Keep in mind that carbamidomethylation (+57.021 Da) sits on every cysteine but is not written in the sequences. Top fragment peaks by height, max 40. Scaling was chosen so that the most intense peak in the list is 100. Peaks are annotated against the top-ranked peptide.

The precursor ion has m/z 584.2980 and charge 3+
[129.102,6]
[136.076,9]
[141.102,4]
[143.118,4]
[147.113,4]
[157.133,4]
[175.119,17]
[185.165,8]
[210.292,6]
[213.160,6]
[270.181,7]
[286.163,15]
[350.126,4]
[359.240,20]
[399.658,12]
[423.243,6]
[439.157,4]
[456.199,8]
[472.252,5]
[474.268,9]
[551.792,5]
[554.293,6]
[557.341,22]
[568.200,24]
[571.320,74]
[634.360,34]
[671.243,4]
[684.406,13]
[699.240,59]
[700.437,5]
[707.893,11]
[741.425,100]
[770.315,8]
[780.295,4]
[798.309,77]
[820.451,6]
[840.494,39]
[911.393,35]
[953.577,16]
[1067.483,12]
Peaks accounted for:
y1: 175.119
y3: 359.240
y4: 474.268
y5: 571.320
y5^2: 286.163
y6: 684.406
y7: 741.425
y8: 840.494
y9: 953.577
b4: 439.157
b5: 568.200
b6: 699.240
b6^2: 350.126
b7: 798.309
b7^2: 399.658
b8: 911.393
b8^2: 456.199
b10: 1067.483
y5-NH3: 554.293
b7-H2O: 780.295
a6: 671.243
a7: 770.315
int VL-CO: 185.165
int VL: 213.160
int LVG: 270.181
Possible sequences: {"HDDAEMVLVGLPDAIR": 0.99}
PTMs: none
Monoisotopic mass: 1749.8720 Da
Matched intensity: 82%
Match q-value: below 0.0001
Protein's organism: Cupriavidus necator
Order taken from the database: H1-A4, A14-I15

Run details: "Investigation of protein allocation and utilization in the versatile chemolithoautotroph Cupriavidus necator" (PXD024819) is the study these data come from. Biological source: Cupriavidus necator H16. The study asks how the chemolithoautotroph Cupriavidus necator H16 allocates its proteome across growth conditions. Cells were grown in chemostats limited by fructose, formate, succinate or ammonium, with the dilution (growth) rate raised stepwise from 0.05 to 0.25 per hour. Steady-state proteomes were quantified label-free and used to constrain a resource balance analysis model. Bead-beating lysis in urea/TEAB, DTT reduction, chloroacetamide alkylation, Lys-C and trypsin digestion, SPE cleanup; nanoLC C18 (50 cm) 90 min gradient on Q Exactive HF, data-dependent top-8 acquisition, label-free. Experimental condition: strain: H16 (DSM 428); genome: GCA_000009285.2; material: whole cells; setting: chemostat steady state; medium: minimal medium, ammonium limitation (fructose carbon source); dilution rate: 0.20 per hour. The sample was digested using trypsin. Acquisition details: instrument Q Exactive HF, fragmentation HCD.